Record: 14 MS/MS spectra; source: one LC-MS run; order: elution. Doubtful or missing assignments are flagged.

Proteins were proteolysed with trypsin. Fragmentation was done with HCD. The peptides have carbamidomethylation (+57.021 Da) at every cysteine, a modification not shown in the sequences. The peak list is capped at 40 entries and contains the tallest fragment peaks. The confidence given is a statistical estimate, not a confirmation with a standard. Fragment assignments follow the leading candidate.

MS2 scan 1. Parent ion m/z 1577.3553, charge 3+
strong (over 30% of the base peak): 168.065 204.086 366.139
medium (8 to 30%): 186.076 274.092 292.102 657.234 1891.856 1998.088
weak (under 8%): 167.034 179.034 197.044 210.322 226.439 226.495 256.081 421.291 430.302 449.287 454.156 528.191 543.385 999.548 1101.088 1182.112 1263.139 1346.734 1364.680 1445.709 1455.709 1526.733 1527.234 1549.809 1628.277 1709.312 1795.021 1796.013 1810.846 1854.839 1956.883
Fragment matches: {"oxonium HexNAc-2H2O": 168.065, "oxonium HexNAc-H2O": 186.076, "oxonium HexNAc": 204.086, "oxonium NeuAc-H2O": 274.092, "oxonium NeuAc": 292.102, "oxonium HexHexNAc": 366.139, "a(4)": 421.291, "y(4)": 430.302, "b(4)": 449.287, "oxonium Hex2HexNAc": 528.191, "y(5)": 543.385, "oxonium HexHexNAcNeuAc": 657.234, "Y1^2+": 999.548, "Y2^2+": 1101.088, "Y3^2+": 1182.112, "Y4^2+": 1263.139, "y(12)": 1346.734, "Y0": 1795.021, "Y0 13C": 1796.013, "Y1": 1998.088}
First choice: VVLHPN[Glycan:HexNAc6Hex7NeuAc2]YSQVDIGLIK
Certainty: probable, 90%
Precursor mass error: +0.7 ppm

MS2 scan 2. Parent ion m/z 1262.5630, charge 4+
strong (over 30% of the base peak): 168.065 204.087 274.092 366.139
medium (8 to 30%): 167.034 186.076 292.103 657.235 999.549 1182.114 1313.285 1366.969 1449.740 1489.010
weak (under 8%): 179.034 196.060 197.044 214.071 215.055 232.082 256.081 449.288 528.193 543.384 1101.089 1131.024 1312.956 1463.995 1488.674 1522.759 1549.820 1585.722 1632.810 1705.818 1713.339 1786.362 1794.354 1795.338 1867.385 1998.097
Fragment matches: no assignments
First choice: no peptide assigned

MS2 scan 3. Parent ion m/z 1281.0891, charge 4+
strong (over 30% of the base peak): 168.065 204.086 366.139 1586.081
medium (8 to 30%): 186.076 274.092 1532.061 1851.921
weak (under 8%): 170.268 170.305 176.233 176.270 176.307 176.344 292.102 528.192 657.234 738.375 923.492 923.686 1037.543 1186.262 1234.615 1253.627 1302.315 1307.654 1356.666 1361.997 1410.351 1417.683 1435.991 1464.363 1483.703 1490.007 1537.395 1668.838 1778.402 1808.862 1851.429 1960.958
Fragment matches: no assignments
First choice: unidentified

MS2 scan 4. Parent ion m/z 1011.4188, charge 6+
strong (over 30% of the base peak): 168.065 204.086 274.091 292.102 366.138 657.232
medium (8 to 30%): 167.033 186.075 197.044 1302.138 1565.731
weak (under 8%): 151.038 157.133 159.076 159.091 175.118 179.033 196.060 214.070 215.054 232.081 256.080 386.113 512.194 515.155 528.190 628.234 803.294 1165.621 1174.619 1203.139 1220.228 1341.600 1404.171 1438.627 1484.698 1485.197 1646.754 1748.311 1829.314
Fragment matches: no assignments
First choice: no peptide assigned

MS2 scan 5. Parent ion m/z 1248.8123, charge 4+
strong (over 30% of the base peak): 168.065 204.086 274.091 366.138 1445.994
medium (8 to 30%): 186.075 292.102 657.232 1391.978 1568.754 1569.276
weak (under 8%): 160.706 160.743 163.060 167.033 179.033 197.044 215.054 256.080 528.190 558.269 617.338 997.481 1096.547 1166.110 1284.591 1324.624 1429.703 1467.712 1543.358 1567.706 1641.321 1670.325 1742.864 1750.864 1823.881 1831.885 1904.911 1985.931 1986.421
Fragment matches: no assignments
First choice: unidentified

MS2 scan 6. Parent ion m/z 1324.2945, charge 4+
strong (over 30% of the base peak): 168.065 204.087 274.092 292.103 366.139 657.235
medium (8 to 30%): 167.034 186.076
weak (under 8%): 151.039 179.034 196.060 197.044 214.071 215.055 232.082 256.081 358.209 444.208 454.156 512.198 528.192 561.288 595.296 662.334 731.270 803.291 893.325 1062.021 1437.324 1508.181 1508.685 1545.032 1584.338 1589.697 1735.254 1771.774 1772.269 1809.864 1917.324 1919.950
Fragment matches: no assignments
First choice: no peptide assigned

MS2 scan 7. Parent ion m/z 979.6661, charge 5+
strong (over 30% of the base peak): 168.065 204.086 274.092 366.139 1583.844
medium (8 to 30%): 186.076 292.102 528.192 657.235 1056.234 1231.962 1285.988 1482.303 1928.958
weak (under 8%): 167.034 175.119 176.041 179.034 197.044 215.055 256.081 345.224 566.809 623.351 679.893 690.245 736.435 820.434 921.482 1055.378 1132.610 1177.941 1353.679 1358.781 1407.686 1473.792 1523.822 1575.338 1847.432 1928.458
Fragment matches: {"oxonium HexNAc-2H2O": 168.065, "y(1)": 175.119, "oxonium HexNAc-H2O": 186.076, "oxonium HexNAc": 204.086, "y(3)": 345.224, "oxonium HexHexNAc": 366.139, "oxonium Hex2HexNAc": 528.192, "b(10)^2+": 566.809, "b(11)^2+": 623.351, "b(12)^2+": 679.893, "b(13)^2+": 736.435, "y(7)": 820.434, "y(8)": 921.482, "Y1^3+": 1056.234, "b(10)": 1132.610, "Y3^3+": 1177.941, "Y4^3+": 1231.962, "b(12)": 1358.781, "Y0^2+": 1482.303, "Y1^2+": 1583.844, "Y4^2+": 1847.432, "Y5^2+": 1928.458, "Y5^2+ 13C": 1928.958}
First choice: LSLHRPALEDLLLGSEANLTCTLTGLR with an N-glycan of about 1931 Da, composition not settled
Certainty: probable, 90%

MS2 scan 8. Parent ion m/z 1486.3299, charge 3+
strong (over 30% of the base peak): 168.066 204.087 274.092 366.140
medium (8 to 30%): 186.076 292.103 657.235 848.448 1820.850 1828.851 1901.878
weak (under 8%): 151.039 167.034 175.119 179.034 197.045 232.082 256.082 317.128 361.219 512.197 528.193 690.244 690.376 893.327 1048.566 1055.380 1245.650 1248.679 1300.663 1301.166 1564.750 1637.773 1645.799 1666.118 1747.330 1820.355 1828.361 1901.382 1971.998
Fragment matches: no assignments
First choice: none found

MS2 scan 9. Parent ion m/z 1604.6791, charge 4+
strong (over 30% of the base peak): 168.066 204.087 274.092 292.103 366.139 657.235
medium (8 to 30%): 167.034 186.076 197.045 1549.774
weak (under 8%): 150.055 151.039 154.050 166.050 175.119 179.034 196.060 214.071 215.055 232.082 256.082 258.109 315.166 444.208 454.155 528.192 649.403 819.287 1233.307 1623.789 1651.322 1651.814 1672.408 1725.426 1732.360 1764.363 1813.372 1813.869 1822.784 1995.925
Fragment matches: no assignments
First choice: unidentified

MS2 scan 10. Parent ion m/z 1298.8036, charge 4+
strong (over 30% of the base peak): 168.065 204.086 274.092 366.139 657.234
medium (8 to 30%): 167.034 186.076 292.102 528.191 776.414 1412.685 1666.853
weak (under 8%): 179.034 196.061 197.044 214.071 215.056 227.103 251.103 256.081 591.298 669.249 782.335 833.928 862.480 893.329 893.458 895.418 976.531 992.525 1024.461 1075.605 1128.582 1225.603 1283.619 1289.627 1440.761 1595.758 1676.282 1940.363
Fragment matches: no assignments
First choice: no peptide assigned

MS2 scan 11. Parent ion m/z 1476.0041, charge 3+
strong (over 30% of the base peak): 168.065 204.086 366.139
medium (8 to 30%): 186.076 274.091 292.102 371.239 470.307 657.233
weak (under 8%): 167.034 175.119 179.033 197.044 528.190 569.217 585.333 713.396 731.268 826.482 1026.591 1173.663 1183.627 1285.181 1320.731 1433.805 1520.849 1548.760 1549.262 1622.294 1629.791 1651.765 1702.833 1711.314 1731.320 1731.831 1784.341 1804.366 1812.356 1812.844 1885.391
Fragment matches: {"oxonium HexNAc-2H2O": 168.065, "y(1)": 175.119, "oxonium HexNAc-H2O": 186.076, "oxonium HexNAc": 204.086, "oxonium NeuAc-H2O": 274.091, "oxonium NeuAc": 292.102, "oxonium HexHexNAc": 366.139, "y(3)": 371.239, "y(4)": 470.307, "oxonium Hex2HexNAc": 528.190, "y(5)": 585.333, "oxonium HexHexNAcNeuAc": 657.233, "y(6)": 713.396, "y(7)": 826.482, "y(9)": 1026.591, "y(10)": 1173.663, "Y1^2+": 1183.627, "Y2^2+": 1285.181, "y(11)": 1320.731, "y(12)": 1433.805, "y(13)": 1520.849}
First choice: VSN[Glycan:HexNAc5Hex5Fuc1NeuAc1]QTLSLFFTVLQDVPVR
Certainty: probable, 90%
Precursor mass error: +0.6 ppm

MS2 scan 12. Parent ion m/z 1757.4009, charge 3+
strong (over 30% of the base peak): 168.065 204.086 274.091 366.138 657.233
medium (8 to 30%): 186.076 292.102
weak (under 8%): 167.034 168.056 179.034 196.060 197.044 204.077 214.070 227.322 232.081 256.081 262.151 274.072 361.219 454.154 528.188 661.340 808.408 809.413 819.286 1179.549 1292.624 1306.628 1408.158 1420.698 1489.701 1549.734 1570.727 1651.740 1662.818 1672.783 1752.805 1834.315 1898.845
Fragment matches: no assignments
First choice: unassigned

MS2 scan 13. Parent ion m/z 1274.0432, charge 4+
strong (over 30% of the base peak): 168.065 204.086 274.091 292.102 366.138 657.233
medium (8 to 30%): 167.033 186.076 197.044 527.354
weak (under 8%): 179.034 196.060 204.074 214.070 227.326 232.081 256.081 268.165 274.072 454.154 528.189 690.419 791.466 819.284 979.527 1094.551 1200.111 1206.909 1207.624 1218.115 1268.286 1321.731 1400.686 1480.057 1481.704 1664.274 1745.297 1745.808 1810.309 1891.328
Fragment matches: {"oxonium HexNAc-2H2O": 168.065, "oxonium HexNAc-H2O": 186.076, "oxonium HexNAc": 204.086, "PGI internal": 268.165, "oxonium NeuAc-H2O": 274.091, "oxonium NeuAc": 292.102, "oxonium HexHexNAc": 366.138, "y(5)": 527.354, "oxonium Hex2HexNAc": 528.189, "oxonium HexHexNAcNeuAc": 657.233, "y(6)": 690.419, "y(7)": 791.466, "y(9)": 979.527, "y(10)": 1094.551, "Y1^2+": 1218.115, "Y3^2+": 1400.686, "Y4^2+": 1481.704}
First choice: AFITN[Glycan:HexNAc5Hex6NeuAc3]FSMIIDGMTYPGIIK
Certainty: probable, 90%
Precursor mass error: +1.3 ppm

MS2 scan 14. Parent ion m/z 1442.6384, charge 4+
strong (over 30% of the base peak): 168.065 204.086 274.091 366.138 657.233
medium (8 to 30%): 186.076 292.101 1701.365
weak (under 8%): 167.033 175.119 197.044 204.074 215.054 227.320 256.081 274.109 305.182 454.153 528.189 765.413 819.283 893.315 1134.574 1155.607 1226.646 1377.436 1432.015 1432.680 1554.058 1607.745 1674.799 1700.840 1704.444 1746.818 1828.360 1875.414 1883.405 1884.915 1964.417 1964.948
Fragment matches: no assignments
First choice: no peptide assigned